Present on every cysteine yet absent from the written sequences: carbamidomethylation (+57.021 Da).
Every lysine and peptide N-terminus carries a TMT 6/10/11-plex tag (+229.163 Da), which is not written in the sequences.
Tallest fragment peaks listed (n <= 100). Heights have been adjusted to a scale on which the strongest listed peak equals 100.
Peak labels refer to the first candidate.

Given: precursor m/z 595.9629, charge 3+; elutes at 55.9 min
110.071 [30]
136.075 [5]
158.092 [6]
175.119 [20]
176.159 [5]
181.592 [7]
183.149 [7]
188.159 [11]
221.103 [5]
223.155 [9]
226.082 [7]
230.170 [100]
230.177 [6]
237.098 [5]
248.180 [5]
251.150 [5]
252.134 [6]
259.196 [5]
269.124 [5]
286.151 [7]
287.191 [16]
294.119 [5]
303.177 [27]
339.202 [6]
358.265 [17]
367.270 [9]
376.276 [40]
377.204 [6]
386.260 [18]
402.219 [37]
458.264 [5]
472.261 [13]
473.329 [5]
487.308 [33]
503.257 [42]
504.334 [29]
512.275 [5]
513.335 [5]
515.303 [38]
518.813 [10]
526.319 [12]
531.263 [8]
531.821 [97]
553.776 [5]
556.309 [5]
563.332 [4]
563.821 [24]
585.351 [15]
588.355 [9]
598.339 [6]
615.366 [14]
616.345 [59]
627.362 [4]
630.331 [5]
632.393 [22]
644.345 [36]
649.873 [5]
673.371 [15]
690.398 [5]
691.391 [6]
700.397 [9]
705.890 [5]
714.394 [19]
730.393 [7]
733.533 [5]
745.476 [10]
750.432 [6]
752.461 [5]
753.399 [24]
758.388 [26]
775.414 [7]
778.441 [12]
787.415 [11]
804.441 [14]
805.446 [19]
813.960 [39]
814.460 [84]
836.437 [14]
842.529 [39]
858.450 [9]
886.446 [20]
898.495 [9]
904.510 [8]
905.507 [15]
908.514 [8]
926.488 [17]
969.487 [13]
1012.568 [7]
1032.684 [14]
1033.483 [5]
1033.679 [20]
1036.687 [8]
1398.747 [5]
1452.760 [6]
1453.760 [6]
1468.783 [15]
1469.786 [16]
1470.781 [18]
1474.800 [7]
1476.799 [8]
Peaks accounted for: 175.119 y1, 303.177 y2, 503.257 y4, 252.134 y4^2, 616.345 y5, 753.399 y6, 377.204 y6^2, 287.191 b1, 402.219 b2, 515.303 b3, 644.345 b4, 758.388 b5, 886.446 b6, 1033.483 b7, 158.092 y1-NH3, 286.151 y2-NH3, 836.437 y7-CH4SO, 969.487 b7-CH4SO, 259.196 a1, 487.308 a3, 730.393 a5, 858.450 a6, 110.071 imm. H, 230.170 whole tag
Likeliest peptide: GDLENQM[Oxidation]HIAEQR
Posterior probability: 99%
PTMs: oxidation on M7; Theoretical neutral mass: 1784.8678 Da; Precursor error: -0.5 ppm; Backbone bonds with an ion: 11 of 12; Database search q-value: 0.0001; Precursor neutral mass: 1784.867 Da; Order taken from the database: A10-E11
Apparently also in the isolation window: GVTEGNRPLQQK, 3+, precursor 595.68. Ions: 376.276 y1, 386.260 b2, 504.334 y2, 632.393 y3, 673.371 b5, 745.476 y4, 787.415 b6, 842.529 y5

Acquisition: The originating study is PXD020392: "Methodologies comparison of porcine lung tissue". Taxon: Sus scrofa domesticus. The sample: material: lung tissue; tmt mix: control and hydrogen sulfide inhalation lung samples; fraction: fraction 4. Digestion enzyme: trypsin. Data were collected with HCD fragmentation on Orbitrap Fusion Lumos.